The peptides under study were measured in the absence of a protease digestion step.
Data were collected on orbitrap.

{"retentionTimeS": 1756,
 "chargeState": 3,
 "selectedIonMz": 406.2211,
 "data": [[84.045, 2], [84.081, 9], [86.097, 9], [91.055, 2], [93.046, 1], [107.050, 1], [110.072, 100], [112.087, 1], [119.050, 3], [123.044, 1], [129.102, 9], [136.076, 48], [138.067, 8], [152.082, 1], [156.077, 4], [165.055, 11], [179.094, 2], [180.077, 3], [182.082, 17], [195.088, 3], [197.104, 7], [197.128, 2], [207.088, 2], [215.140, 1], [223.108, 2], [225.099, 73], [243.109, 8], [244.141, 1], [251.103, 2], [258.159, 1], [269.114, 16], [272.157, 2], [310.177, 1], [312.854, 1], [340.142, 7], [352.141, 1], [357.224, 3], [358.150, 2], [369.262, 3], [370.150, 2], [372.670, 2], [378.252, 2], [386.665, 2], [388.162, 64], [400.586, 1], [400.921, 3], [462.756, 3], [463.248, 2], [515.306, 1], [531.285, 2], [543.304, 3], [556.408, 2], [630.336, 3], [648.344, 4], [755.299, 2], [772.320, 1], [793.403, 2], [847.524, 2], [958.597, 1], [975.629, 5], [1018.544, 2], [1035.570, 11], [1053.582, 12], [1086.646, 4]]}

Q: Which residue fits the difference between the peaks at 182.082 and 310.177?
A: Delta = 128.095; match: lysine (K) (residue mass 128.095).

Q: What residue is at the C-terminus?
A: Y (tyrosine).

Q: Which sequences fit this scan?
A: RSLSSYRGKY (high)

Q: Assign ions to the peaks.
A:
ion	m/z
y1	182.082
y2	310.177
b2	244.141
b3	357.224
b5	531.285
b9	1035.570
b9-NH3	1018.544
imm(K-NH3)	84.081
imm(L/I)	86.097
imm(R-NH3)	112.087
imm(Y)	136.076

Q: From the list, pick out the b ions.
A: b2, b3, b5 and b9.

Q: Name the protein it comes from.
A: Golgin subfamily A member 4 (GOLGA4, Q13439), residues 148 to 157.

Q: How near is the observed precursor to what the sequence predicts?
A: The theoretical m/z is 406.2193, which gives an error of +4.5 ppm.